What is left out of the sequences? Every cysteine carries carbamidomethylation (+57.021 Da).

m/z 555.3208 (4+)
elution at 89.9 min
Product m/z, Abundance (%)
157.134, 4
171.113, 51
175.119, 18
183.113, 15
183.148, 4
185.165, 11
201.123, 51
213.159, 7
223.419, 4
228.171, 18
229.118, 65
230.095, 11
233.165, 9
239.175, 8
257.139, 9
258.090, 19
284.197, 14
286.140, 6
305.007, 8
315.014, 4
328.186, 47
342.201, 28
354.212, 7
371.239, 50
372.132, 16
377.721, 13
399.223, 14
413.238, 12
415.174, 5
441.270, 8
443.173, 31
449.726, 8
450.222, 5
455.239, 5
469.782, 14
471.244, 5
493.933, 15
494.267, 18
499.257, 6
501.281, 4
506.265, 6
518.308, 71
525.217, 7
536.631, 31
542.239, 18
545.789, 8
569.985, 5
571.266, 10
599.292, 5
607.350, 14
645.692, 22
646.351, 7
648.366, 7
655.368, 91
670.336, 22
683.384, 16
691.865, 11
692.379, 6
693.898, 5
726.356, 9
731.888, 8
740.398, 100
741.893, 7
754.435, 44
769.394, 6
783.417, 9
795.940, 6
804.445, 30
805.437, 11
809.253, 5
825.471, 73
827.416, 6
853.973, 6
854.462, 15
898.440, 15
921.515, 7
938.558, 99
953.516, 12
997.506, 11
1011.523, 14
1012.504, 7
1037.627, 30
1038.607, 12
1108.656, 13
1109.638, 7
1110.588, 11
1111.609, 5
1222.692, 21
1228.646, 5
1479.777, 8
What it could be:
  GILDIVKPCNAVLAVHFPVR (99%)
PTMs: only the fixed ones | Elemental formula: C102H168N28O25S | Intensity explained: 78% | Measured neutral mass: 2217.254 Da | Order not shown by the fragments: G1-I2, P18-V19
Peak identities: 175.119 -> y1; 371.239 -> y3; 518.308 -> y4; 655.368 -> y5; 328.186 -> y5²⁺; 754.435 -> y6; 377.721 -> y6²⁺; 825.471 -> y7; 413.238 -> y7²⁺; 938.558 -> y8; 469.782 -> y8²⁺; 1037.627 -> y9; 1108.656 -> y10; 1222.692 -> y11; 691.865 -> y12²⁺; 1479.777 -> y13; 740.398 -> y13²⁺; 493.933 -> y13³⁺; 804.445 -> y14²⁺; 536.631 -> y14³⁺; 853.973 -> y15²⁺; 607.350 -> y16³⁺; 645.692 -> y17³⁺; 683.384 -> y18³⁺; 171.113 -> b2; 284.197 -> b3; 399.223 -> b4; 1110.588 -> b10; 354.212 -> y3-NH3; 501.281 -> y4-NH3; 731.888 -> y13-NH3²⁺; 795.940 -> y14-NH3²⁺; 185.165 -> int. IV-CO; 201.123 -> int. LD-CO; 213.159 -> int. IV; 228.171 -> int. VK; 229.118 -> int. LD; 230.095 -> int. PC-CO; 258.090 -> int. PC; 342.201 -> int. ILD; 372.132 -> int. PCN; 441.270 -> int. LDIV; 443.173 -> int. PCNA; 455.239 -> int. AVHF; 542.239 -> int. PCNAV; 494.267 -> y13³⁺ isotope

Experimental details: The enzyme used for digestion was trypsin. Mass spectrometer Q Exactive HF-X, fragmentation HCD.